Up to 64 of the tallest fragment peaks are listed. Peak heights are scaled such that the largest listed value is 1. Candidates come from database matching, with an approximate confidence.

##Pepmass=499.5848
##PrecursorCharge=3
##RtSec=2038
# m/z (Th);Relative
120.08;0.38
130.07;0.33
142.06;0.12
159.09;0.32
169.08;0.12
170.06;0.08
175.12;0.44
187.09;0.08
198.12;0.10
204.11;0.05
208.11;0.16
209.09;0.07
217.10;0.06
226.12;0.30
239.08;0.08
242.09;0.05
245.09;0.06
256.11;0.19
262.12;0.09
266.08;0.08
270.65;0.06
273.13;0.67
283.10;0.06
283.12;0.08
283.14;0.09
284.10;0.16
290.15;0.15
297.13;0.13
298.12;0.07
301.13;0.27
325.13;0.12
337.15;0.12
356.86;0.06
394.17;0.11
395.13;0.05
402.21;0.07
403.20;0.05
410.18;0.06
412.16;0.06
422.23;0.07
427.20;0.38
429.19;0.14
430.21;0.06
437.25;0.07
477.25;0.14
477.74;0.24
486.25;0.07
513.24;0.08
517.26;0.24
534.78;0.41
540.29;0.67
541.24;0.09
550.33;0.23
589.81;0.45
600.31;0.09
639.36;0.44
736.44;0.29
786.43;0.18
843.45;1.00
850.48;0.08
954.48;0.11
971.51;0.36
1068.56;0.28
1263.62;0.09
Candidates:
  NWQPQGFVLHDR: 98%
PTMs: none
Molecular formula: C68H97N21O18
Theoretical neutral mass: 1495.7320 Da
Mass error: +0.4 ppm
Matched intensity: 69%
Bonds covered: 10 of 11
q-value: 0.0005
Measured neutral mass: 1495.733 Da
Assigned peaks: immonium F (120.08) | immonium W (159.09) | y1 (175.12) | int QP-28 (198.12) | int QP (226.12) | y4(2+) (270.65) | a2 (273.13) | b2-18 (283.12) | int PQG (283.14) | b2-17 (284.10) | y2 (290.15) | b2 (301.13) | y9(3+) (356.86) | y3-17 (410.18) | b3-17 (412.16) | y7(2+) (422.23) | y3 (427.20) | b3 (429.19) | int PQGF (430.21) | y8-18(2+) (477.25) | y8-17(2+) (477.74) | y8(2+) (486.25) | y9(2+) (534.78) | y4 (540.29) | y10-18(2+) (589.81) | y5 (639.36) | y6 (786.43) | y7 (843.45) | y8-17 (954.48) | y8 (971.51) | y9 (1068.56)

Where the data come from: Peptides were produced with trypsin as the protease. These spectra were measured on Orbitrap Fusion.